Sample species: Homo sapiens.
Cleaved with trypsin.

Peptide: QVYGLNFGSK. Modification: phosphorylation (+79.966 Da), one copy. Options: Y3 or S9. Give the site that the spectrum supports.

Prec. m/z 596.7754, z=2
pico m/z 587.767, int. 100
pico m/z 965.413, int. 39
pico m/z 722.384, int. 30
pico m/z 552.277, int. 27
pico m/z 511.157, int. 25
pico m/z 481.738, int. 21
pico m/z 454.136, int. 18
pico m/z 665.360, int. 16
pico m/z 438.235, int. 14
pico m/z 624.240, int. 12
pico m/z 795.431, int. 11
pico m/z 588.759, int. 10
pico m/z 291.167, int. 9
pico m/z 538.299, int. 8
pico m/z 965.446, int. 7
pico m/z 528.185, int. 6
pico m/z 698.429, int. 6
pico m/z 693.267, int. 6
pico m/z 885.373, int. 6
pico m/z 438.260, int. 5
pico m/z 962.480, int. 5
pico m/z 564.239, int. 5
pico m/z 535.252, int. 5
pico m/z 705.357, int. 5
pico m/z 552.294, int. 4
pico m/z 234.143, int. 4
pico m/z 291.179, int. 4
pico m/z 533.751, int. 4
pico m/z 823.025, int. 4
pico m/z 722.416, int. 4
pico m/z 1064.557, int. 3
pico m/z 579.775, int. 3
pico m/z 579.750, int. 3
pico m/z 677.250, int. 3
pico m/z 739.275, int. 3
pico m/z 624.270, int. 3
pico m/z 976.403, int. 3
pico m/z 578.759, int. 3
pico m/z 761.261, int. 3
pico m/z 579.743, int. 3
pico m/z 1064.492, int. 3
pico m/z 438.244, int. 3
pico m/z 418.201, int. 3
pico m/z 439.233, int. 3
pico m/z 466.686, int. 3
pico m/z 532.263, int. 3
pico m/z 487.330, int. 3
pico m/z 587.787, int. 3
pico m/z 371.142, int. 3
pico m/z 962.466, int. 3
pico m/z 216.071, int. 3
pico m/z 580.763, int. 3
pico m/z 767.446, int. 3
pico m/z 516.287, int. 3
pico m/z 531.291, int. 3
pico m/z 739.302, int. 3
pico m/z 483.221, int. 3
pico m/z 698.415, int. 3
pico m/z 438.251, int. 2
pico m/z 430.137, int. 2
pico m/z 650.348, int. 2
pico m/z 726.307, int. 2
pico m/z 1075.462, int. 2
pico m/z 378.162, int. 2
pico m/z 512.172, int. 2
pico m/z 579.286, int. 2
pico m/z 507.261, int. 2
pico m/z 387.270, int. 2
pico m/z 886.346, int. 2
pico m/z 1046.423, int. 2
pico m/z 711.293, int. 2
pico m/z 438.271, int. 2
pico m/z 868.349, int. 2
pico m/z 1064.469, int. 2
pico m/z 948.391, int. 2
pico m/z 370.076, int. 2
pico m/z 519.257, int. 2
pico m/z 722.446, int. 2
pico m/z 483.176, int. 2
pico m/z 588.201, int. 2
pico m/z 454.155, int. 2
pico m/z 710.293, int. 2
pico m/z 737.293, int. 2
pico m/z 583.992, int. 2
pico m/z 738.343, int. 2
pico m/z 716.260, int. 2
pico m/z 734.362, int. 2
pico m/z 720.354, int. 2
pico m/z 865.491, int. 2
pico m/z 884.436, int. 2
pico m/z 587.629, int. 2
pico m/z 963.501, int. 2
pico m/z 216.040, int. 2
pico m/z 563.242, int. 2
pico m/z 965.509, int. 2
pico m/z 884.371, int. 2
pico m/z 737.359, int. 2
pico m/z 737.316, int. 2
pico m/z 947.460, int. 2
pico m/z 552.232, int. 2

site: Y3 | peptide: QVY(+79.97)GLNFGSK. The modification must be on Y3, not on S9, to fit y5 at 552.277, y6 at 665.360 and y7 at 722.384.

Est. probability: 99%
Labelled peaks:
y2: 234.143
y3: 291.167
y4: 438.235
b3-NH3: 454.136
b4-NH3: 511.157
b4: 528.185
y5-NH3: 535.252
y5: 552.277
precursor-H2O²⁺: 587.767
b5-NH3: 624.240
y6: 665.360
y7-NH3: 705.357
y7: 722.384
b7-H2O: 884.371
y8-NH3: 948.391
y8: 965.413
y9: 1064.492